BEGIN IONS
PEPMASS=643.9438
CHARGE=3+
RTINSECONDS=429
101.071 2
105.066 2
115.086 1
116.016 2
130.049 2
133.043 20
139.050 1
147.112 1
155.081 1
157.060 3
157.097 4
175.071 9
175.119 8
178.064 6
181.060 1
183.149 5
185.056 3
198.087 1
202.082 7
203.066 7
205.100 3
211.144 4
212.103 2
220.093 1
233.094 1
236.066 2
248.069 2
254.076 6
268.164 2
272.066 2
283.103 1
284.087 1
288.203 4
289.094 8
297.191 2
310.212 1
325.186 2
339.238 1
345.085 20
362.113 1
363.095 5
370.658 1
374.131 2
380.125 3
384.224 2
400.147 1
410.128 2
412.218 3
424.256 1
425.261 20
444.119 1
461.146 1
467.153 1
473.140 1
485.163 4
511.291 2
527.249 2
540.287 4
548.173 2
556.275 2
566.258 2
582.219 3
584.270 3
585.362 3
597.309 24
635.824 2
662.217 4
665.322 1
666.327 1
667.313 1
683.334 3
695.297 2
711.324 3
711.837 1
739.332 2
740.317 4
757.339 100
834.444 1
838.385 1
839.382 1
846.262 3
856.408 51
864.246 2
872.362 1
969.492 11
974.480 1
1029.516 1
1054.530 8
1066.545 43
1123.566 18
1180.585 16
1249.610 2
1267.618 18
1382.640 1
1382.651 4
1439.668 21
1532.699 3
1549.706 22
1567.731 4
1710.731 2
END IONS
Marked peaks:
y1 +R: 175.119
y2 +L: 288.203
y3 +H: 425.261
y4 +D: 540.287
y5 +G: 597.309
y6 +C[Carbamidomethyl]: 757.339
y7 +V: 856.408
y8 +L: 969.492
y9 +P: 1066.545
y10 +G: 1123.566
y11 +G: 1180.585
y12 +S: 1267.618
y13 +D: 1382.651
y14 +G: 1439.668
y15 +Q: 1567.731
b2 +DS: 203.066
b3 +C[Carbamidomethyl]: 363.095
b5 +QG: 548.173
y6-H2O: 739.332
y6-NH3: 740.317
y6-NH3 2+: 370.658
y7-NH3: 839.382
y12-H2O: 1249.610
y15-H2O: 1549.706
y16-NH3: 1710.731
b2-H2O: 185.056
b3-H2O: 345.085
b4-H2O: 473.140
b9-H2O: 846.262
a2: 175.071
internal GP: 155.081
internal PL-CO: 183.149
internal SGG: 202.082
internal PL: 211.144
internal GGP: 212.103
internal SC[Carbamidomethyl]: 248.069
internal GPL: 268.164
internal C[Carbamidomethyl]Q: 289.094
internal PLV: 310.212
internal GGPL: 325.186
internal C[Carbamidomethyl]QGD: 461.146
imm(Q): 101.071
imm(C(cam)): 133.043
First choice: DSC[Carbamidomethyl]QGDSGGPLVC[Carbamidomethyl]GDHLR
Chance of being right: 99%
Alternative assignments: nothing close
Mass error: -0.5 ppm; Bond coverage: 16 of 17; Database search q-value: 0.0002; Residues whose order the peaks leave open: D1-S2

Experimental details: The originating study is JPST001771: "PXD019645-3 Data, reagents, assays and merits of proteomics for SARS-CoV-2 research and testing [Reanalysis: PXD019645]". Experimental condition: material: cells. Protein digestion was performed with trypsin. Instrument | Orbitrap Fusion Lumos.